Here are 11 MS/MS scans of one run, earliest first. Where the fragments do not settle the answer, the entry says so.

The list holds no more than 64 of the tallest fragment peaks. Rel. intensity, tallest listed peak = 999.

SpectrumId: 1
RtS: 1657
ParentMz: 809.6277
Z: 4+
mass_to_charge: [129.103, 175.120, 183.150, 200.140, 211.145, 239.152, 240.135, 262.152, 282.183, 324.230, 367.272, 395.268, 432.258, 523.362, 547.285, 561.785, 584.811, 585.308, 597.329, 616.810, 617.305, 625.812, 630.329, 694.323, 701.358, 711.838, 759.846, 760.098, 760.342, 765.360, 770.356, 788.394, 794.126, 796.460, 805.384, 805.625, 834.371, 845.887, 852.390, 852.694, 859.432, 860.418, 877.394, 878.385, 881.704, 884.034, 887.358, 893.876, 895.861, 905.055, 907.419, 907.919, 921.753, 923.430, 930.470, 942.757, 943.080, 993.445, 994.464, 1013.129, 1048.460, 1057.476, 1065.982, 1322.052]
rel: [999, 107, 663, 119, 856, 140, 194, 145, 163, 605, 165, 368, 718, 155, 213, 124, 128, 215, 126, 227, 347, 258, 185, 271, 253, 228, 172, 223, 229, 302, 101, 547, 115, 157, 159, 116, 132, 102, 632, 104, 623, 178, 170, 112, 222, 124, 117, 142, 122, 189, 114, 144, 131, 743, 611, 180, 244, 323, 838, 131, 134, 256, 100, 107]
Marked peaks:
175.12	y1 +R
262.15	y2 +S
432.26	y4 +AV
547.29	y5 +D
694.32	y6 +M(+15.99)
765.36	y7 +A
852.39	y8 +S
923.43	y9 +A
994.46	y10 +A
561.79	y11^2 +K
625.81	y12^2 +Q
711.84	y14^2 +GD
877.39	y17^2 +SED
905.06	y28^3
759.85	y31^4 +PLL
200.14	b2 +KA
523.36	b5 +PLL
796.46	b8 +ASD
907.42	b19^2
993.45	b21^2 +GD
1057.48	b22^2 +Q
701.36	y7-64
788.39	y8-64
859.43	y9-64
930.47	y10-64
616.81	y12-18^2
617.31	y12-17^2
760.34	y15-18^2
1048.46	b22-18^2
183.15	int(PL-28)
211.15	int(PL)
282.18	int(APL)
324.23	int(PLL)
395.27	int(APLL)
597.33	int(PLLASD)
760.10	y31^4+i
907.92	b19^2+i
Call: KAPLLASDSSSSGGSHSEDGDQKAASAM(+15.99)DAVSR, probability 99%
Calculated monoisotopic mass: 3234.4695 Da
Error: +3.8 ppm
Observed mass: 3234.482 Da

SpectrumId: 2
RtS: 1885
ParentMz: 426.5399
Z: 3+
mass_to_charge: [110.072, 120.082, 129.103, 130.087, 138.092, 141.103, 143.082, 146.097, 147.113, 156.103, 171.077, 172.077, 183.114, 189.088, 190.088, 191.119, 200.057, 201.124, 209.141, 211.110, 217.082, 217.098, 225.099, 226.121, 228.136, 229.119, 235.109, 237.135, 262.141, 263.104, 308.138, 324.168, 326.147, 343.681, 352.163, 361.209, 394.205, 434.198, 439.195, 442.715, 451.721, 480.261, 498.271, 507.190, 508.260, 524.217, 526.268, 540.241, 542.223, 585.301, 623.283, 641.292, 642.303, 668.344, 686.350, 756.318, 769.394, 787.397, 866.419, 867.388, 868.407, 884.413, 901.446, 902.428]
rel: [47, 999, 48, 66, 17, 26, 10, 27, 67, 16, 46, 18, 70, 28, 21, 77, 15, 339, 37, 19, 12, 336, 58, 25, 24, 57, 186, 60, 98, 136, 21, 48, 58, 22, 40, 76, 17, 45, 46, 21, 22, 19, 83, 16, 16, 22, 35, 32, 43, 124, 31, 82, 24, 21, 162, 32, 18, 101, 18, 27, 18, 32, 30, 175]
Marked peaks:
147.11	y1 +K
262.14	y2 +D
361.21	y3 +V
498.27	y4 +H
585.30	y5 +S
686.35	y6 +T
343.68	y6^2
787.40	y7 +T
394.21	y7^2
902.43	y8 +N(+0.98)
451.72	y8^2
508.26	y9^2 +L
263.10	b2 +FD
129.10	y1-18
130.09	y1-17
480.26	y4-18
668.34	y6-18
769.39	y7-18
884.41	y8-18
442.72	y8-18^2
235.11	a2
171.08	int(TS-18)
189.09	int(TS)
201.12	int(DL-28)
209.14	int(HV-28)
217.08	int(N(+0.98)T)
225.10	int(SH)
229.12	int(DL)
237.14	int(HV)
308.14	int(TSH-18)
324.17	int(SHV)
326.15	int(TSH)
352.16	int(HVD)
439.20	int(SHVD)
110.07	immonium H
120.08	immonium F
Call: FDLN(+0.98)TTSHVDK, probability 99%
Calculated monoisotopic mass: 1276.5935 Da
Error: +3.4 ppm
Observed mass: 1276.598 Da

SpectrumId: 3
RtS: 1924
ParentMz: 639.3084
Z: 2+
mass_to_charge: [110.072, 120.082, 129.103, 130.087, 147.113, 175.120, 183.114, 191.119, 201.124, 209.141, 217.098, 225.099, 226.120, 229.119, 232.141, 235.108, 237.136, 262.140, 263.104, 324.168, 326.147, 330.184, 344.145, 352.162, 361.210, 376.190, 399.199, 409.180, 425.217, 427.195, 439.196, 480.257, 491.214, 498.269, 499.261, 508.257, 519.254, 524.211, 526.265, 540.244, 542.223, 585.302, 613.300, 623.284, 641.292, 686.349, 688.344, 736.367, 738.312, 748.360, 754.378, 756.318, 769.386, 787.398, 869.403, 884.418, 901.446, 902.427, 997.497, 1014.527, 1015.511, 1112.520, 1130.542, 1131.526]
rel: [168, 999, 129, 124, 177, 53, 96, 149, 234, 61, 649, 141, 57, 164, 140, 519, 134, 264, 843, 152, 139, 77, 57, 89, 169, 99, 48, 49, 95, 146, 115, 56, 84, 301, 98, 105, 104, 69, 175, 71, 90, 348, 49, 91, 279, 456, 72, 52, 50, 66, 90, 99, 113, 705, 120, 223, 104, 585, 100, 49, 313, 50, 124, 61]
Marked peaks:
147.11	y1 +K
262.14	y2 +D
361.21	y3 +V
498.27	y4 +H
585.30	y5 +S
686.35	y6 +T
787.40	y7 +T
902.43	y8 +N(+0.98)
1015.51	y9 +L
508.26	y9^2
1130.54	y10 +D
263.10	b2 +FD
376.19	b3 +L
491.21	b4 +N(+0.98)
129.10	y1-18
130.09	y1-17
480.26	y4-18
769.39	y7-18
884.42	y8-18
997.50	y9-18
1112.52	y10-18
235.11	a2
201.12	int(DL-28)
209.14	int(HV-28)
225.10	int(SH)
229.12	int(DL)
237.14	int(HV)
324.17	int(SHV)
326.15	int(TSH)
344.15	int(DLN(+0.98))
352.16	int(HVD)
425.22	int(TSHV)
427.20	int(TTSH)
439.20	int(SHVD)
110.07	immonium H
120.08	immonium F
Call: FDLN(+0.98)TTSHVDK, probability 99%
Calculated monoisotopic mass: 1276.5935 Da
Error: +6.8 ppm
Observed mass: 1276.602 Da

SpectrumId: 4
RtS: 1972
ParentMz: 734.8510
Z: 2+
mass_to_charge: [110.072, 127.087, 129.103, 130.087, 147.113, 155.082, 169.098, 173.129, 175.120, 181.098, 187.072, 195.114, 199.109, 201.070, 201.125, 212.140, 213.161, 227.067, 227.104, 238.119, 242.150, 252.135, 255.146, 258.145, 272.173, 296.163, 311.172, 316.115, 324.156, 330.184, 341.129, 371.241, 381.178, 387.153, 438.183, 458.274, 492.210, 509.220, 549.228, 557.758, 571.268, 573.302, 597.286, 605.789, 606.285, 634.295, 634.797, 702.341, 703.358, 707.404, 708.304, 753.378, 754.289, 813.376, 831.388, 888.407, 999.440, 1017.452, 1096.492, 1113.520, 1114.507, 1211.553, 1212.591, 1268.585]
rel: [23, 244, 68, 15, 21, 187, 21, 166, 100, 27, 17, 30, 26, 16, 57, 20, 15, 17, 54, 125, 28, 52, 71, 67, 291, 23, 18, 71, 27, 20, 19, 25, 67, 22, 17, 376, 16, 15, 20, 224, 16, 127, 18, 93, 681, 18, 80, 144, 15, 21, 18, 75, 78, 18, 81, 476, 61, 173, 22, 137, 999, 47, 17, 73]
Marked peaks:
175.12	y1 +R
272.17	y2 +P
371.24	y3 +V
458.27	y4 +S
573.30	y5 +D
702.34	y6 +E
831.39	y7 +E
888.41	y8 +G
1017.45	y9 +Q(+0.98)
1114.51	y10 +P
557.76	y10^2
1211.55	y11 +P
606.29	y11^2
1268.59	y12 +G
634.80	y12^2
201.13	b2 +SL
258.15	b3 +G
255.15	y2-17
813.38	y7-18
999.44	y9-18
1096.49	y10-18
597.29	y11-18^2
173.13	a2
127.09	int(GP-28)
155.08	int(GP)
187.07	int(Q(+0.98)G)
195.11	int(PP)
199.11	int(PQ(+0.98)-28)
227.10	int(PQ(+0.98))
252.14	int(GPP)
316.12	int(Q(+0.98)GE)
324.16	int(PPQ(+0.98))
381.18	int(GPPQ(+0.98))
Call: SLGPPQ(+0.98)GEEDSVPR, probability 99%
Calculated monoisotopic mass: 1467.6842 Da
Error: +2.2 ppm
Observed mass: 1467.687 Da

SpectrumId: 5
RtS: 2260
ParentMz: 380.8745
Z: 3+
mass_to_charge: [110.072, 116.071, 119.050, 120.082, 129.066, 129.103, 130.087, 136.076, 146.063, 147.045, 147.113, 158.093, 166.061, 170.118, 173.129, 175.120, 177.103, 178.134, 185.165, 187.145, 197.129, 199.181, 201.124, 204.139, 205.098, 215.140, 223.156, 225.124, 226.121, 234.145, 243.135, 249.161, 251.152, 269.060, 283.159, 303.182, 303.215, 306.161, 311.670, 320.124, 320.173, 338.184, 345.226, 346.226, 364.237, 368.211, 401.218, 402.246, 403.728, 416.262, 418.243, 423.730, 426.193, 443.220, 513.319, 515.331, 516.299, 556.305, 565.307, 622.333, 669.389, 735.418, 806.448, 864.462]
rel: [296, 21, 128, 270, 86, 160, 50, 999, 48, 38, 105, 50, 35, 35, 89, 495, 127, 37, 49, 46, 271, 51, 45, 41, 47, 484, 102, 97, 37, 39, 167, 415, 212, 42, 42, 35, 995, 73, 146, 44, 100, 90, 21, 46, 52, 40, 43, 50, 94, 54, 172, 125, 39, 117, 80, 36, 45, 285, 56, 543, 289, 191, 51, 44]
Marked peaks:
175.12	y1 +R
303.22	y2 +K
418.24	y3 +D
565.31	y4 +F
283.16	y4^2
622.33	y5 +G
311.67	y5^2
735.42	y6 +I
368.21	y6^2
864.46	y7 +E
158.09	y1-17
401.22	y3-17
423.73	y7-18^2
249.16	a2
177.10	int(GF-28)
205.10	int(GF)
215.14	int(IE-28)
225.12	int(IE-18)
243.14	int(IE)
320.12	int(GFD)
120.08	immonium F
136.08	immonium Y
Call: YIEIGFDKR, probability 80%; YIQ(+0.98)IGFDKR, probability 10%
Different peptides fit this precursor.
Observed mass: 1139.602 Da

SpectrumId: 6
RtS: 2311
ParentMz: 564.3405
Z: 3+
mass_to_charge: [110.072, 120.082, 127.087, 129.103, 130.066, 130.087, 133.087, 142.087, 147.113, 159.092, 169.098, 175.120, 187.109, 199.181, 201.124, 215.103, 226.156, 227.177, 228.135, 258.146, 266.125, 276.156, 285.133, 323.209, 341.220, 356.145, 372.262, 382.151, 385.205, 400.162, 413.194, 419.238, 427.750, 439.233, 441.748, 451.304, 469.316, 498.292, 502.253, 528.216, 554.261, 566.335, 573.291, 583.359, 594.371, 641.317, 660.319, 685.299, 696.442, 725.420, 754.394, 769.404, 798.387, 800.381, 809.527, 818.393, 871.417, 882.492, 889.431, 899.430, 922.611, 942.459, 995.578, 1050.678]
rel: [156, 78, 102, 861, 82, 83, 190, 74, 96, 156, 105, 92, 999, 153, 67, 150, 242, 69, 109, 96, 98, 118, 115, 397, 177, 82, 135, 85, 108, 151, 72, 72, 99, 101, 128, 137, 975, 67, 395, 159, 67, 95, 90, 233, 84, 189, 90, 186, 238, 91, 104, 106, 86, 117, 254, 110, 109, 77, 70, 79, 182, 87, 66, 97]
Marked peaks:
147.11	y1 +K
372.26	y3 +PK
469.32	y4 +P
583.36	y5 +N
696.44	y6 +L
809.53	y7 +L
922.61	y8 +L
1050.68	y9 +Q
594.37	y10^2 +H
725.42	y12^2 +DF
769.40	b6
385.21	b6^2
882.49	b7 +L
441.75	b7^2
995.58	b8 +L
498.29	b8^2
129.10	y1-18
130.09	y1-17
451.30	y4-18
566.34	y5-17
323.21	int(PPK)
341.22	int(LLN)
400.16	int(DFH)
413.19	int(FHQ)
110.07	immonium H
120.08	immonium F
Call: LKDFHQLLLNPPKK, probability 99%
Calculated monoisotopic mass: 1689.9930 Da
Error: +3.9 ppm
Observed mass: 1690.000 Da

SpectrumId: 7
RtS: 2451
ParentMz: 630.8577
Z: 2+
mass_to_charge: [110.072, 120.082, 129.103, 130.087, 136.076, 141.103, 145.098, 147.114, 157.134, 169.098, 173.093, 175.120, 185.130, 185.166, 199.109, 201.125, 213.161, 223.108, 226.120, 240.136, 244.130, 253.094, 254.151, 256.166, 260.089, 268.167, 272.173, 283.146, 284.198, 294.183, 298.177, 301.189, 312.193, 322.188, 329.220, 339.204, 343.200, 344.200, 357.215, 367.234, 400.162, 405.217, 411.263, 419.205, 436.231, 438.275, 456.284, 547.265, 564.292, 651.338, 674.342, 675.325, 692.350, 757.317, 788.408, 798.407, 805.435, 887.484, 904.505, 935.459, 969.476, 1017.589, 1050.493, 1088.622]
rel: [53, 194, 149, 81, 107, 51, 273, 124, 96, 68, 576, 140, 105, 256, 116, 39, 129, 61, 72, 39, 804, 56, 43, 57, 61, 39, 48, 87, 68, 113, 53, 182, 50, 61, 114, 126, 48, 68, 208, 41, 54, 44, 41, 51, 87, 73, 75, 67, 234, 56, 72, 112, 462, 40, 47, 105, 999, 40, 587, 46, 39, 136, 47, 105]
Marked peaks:
175.12	y1 +R
322.19	y2 +F
436.23	y3 +N
564.29	y4 +Q
692.35	y5 +Q
805.44	y6 +I
904.51	y7 +V
1017.59	y8 +L
1088.62	y9 +A
173.09	b2 +TA
244.13	b3 +A
357.22	b4 +L
456.28	b5 +V
419.21	y3-17
547.27	y4-17
675.33	y5-17
788.41	y6-17
887.48	y7-17
226.12	b3-18
339.20	b4-18
438.28	b5-18
145.10	a2
329.22	a4
157.13	int(AL-28)
185.13	int(AL)
185.17	int(LV-28)
213.16	int(LV)
256.17	int(AAL)
284.20	int(ALV)
120.08	immonium F
Call: TAALVIQQNFR, probability 99%
Calculated monoisotopic mass: 1259.6986 Da
Error: +1.8 ppm
Observed mass: 1259.701 Da

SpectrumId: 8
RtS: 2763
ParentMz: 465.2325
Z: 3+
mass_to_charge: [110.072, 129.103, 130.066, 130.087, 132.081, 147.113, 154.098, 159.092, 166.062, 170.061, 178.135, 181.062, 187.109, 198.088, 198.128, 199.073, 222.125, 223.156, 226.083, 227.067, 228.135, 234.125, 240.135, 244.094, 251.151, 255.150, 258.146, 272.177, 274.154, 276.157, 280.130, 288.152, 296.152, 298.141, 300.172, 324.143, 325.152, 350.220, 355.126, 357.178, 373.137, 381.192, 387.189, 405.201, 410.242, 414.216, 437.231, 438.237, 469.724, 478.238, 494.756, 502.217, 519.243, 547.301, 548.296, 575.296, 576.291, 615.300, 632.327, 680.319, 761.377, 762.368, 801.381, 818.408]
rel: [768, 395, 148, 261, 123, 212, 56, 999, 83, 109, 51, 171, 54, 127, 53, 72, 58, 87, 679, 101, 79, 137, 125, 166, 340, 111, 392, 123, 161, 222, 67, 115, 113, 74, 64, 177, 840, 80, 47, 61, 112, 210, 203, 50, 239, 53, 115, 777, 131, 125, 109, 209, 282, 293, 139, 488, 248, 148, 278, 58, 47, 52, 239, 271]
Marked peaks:
147.11	y1 +K
276.16	y2 +E
405.20	y3 +E
519.24	y4 +N
632.33	y5 +L
818.41	y6 +W
478.24	y7^2 +H
227.07	b2 +(-17.03)-QD
129.10	y1-18
130.09	y1-17
258.15	y2-18
387.19	y3-18
502.22	y4-17
615.30	y5-17
801.38	y6-17
469.72	y7-17^2
280.13	b5-17^2
199.07	a2
298.14	a3
223.16	int(LH-28)
226.08	int(NE-18)
228.14	int(LN)
244.09	int(NE)
251.15	int(LH)
272.18	int(WL-28)
300.17	int(WL)
350.22	int(VLH)
355.13	int(NEE-18)
357.18	int(LNE)
373.14	int(NEE)
414.22	int(WLN)
437.23	int(LHW)
110.07	immonium H
159.09	immonium W
Call: (-17.03)-QDVLHWLNEEK, probability 99%
Calculated monoisotopic mass: 1392.6674 Da
Error: +5.9 ppm
Observed mass: 1392.676 Da

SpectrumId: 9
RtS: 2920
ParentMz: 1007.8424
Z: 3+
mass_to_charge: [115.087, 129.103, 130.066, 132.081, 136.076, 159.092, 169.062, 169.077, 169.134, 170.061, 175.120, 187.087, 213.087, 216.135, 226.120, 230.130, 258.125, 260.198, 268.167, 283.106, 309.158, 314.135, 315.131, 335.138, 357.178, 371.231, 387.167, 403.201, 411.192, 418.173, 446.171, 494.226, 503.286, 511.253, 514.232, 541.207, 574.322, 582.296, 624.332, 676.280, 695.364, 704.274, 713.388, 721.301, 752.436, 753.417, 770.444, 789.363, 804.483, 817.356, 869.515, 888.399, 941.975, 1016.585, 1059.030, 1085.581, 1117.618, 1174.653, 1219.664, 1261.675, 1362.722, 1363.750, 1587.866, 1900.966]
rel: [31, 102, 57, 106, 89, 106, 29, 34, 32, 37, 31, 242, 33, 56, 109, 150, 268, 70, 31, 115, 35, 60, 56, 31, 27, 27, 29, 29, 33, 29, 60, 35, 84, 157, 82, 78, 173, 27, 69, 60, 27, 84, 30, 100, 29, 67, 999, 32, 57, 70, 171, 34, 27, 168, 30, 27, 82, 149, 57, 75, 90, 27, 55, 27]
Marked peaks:
260.20	y2 +LK
503.29	y4 +NE
574.32	y5 +A
770.44	y7 +PV
869.52	y8 +V
1016.59	y9 +F
1117.62	y10 +T
1174.65	y11 +G
1261.68	y12 +S
1362.72	y13 +T
1900.97	y18
258.13	b2 +AW
387.17	b3 +E
721.30	b6 +GNY
129.10	y1-18
371.23	y3-18
752.44	y7-18
753.42	y7-17
941.98	y18-18^2
541.21	b5-17
704.27	b6-17
817.36	b7-17
888.40	b8-17
230.13	a2
213.09	int(PD)
216.14	int(SK)
226.12	int(PQ)
268.17	int(PVA)
314.14	int(PDT)
315.13	int(ANE)
335.14	int(GNY)
357.18	int(NEL)
411.19	int(PDTP)
511.25	int(PVANE)
136.08	immonium Y
159.09	immonium W
Call: AWEGNYLASKPDTPQTSGTFVPVANELK as its M+1 isotope, probability 90%
Calculated monoisotopic mass: 3019.4927 Da
Observed mass: 3020.505 Da (M+1 peak)

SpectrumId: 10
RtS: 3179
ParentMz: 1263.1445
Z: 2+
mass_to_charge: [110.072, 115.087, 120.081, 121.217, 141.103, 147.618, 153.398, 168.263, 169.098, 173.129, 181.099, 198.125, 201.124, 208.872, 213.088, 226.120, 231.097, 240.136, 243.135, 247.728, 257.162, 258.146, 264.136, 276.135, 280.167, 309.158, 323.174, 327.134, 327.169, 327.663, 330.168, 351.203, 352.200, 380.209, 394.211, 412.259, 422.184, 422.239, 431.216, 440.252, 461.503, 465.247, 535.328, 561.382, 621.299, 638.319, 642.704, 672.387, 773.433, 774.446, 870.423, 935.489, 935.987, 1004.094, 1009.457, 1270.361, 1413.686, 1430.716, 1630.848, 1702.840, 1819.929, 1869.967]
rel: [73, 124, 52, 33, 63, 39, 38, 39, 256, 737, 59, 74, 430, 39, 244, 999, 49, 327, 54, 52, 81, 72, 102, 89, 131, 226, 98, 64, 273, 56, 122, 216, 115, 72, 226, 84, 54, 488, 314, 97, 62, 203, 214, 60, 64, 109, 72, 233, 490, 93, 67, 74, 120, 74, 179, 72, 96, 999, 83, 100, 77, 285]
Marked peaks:
422.24	y3 +FQK
535.33	y4 +L
672.39	y5 +H
773.43	y6 +T
1430.72	y12
1630.85	y14 +SL
1869.97	y17 +PAA
935.49	y17^2
201.12	b2 +SL
330.17	b3 +E
431.22	b4 +T
257.16	y2-18
258.15	y2-17
1413.69	y12-17
638.32	b6-18
173.13	a2
141.10	int(PA-28)
169.10	int(PA)
198.13	int(PQ-28)
213.09	int(PD)
226.12	int(PQ)
231.10	int(ET)
240.14	int(PAA)
243.14	int(LE)
276.14	int(FQ)
309.16	int(TPQ-18)
323.17	int(PQP)
327.13	int(PDN)
327.17	int(TPQ)
352.20	int(THL)
394.21	int(PQPA)
440.25	int(PAASL)
465.25	int(PQPAA)
110.07	immonium H
120.08	immonium F
935.99	y17^2+i
Call: SLETPQPAASLPDNTMVTHLFQK, probability 90%
Calculated monoisotopic mass: 2524.2632 Da
Error: +4.5 ppm
Observed mass: 2524.274 Da

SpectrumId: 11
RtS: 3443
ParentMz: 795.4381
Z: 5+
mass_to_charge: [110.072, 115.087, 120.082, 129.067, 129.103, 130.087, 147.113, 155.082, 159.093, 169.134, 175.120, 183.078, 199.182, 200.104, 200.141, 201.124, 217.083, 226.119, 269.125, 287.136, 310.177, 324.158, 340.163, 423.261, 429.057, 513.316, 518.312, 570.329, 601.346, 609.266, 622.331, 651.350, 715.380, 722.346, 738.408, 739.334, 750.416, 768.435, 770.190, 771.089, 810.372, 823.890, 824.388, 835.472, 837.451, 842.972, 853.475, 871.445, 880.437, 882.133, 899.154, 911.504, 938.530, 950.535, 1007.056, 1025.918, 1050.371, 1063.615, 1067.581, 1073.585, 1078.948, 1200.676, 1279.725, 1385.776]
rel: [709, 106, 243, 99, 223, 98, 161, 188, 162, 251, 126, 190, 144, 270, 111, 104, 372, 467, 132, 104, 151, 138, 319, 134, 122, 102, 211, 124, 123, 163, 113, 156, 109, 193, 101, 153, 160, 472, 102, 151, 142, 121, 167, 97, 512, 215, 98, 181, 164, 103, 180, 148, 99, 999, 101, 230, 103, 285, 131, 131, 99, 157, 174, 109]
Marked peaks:
147.11	y1 +K
651.35	y5
750.42	y6 +V
837.45	y7 +S
950.54	y8 +L
1063.62	y9 +I
1200.68	y10 +H
1385.78	y12 +GQ
842.97	y15^2 +SLV
911.50	y16^2 +H
1279.73	y23^2
853.48	y23^3
899.15	y24^3 +H
1025.92	y28^3
200.10	b2 +QA
287.14	b3 +S
882.13	b26^3
129.10	y1-18
130.09	y1-17
183.08	b2-17
269.13	b3-18
609.27	b6-17
722.35	b7-17
1067.58	b21-17^2
155.08	int(PG)
201.12	int(SL)
226.12	int(PQ)
340.16	int(PQN)
518.31	int(PGLLH)
110.07	immonium H
120.08	immonium F
Call: QASPQNLGTPGLLHPQTSPLLHSLVGQHILSVQQFTK as its M+1 isotope, probability 85%
Calculated monoisotopic mass: 3971.1381 Da
Observed mass: 3972.154 Da (M+1 peak)

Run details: Species of origin: Homo sapiens. The peptides result from digestion with trypsin. Note that fragmentation was by HCD.